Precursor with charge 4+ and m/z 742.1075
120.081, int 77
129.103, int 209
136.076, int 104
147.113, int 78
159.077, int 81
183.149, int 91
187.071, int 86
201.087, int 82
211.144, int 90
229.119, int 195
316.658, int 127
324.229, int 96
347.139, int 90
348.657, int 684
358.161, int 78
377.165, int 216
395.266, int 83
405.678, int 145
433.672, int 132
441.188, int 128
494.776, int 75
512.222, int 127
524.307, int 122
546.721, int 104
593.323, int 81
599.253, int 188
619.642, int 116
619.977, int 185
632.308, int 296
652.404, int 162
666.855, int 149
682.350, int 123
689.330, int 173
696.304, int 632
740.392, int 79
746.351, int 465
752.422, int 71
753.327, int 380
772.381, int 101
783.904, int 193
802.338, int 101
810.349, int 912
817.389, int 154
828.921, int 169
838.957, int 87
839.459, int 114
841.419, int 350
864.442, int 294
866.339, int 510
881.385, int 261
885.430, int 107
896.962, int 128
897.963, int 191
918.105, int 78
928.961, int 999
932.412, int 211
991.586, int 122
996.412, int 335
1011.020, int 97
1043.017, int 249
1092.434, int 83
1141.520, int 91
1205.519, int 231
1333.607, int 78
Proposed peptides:
1. M(ox)AQM(ox)KEDPELKPILAEIDAGGPSAM(ox)M(ox)K | high
Elemental formula: C124H209N31O44S4; Calculated monoisotopic mass: 2964.3953 Da; Matched intensity: 81%; Bonds covered: 18 of 26; Species: Arabidopsis thaliana; Measured neutral mass: 2964.401 Da; Order not shown by the fragments: M1-Q3, M4-D7, P8-E9, P12-I13
Identified fragments:
129.10  y1-H2O
147.11  y1
159.08  internal-SA
183.15  internal-PI-CO
187.07  internal-DA
201.09  internal-AE
211.14  internal-PI
229.12  internal-ID
316.66  y6-CH4SO++
324.23  internal-PIL
347.14  b3
348.66  y6++
358.16  internal-EID
377.17  y7++
395.27  internal-PILA
405.68  y8++
433.67  b7++
441.19  y3
512.22  y4
524.31  internal-PILAE
546.72  b9++
599.25  y5
619.64  b16+++
619.98  b16+++ iso1
632.31  y6-CH4SO
689.33  y7-CH4SO
696.30  y6
746.35  y8-CH4SO
753.33  y7
772.38  b13++
802.34  b7-CH4SO
810.35  y8
817.39  y9-CH4SO
828.92  b14++
864.44  b15++
866.34  b7
881.39  y9
928.96  b16++
932.41  y10-CH4SO
996.41  y10
1043.02  b18++
1092.43  b9
1141.52  b10-CH4SO
1205.52  b10
1333.61  b11

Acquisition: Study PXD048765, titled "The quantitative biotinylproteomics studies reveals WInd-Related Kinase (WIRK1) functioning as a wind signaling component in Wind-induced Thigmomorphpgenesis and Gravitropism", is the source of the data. Organism: Arabidopsis thaliana. Sample details: material: aerial parts; treatment: wind 4 m/s for 5 min; genotype: MKK1-TurboID transgenic. The instrument used was Orbitrap Fusion Lumos.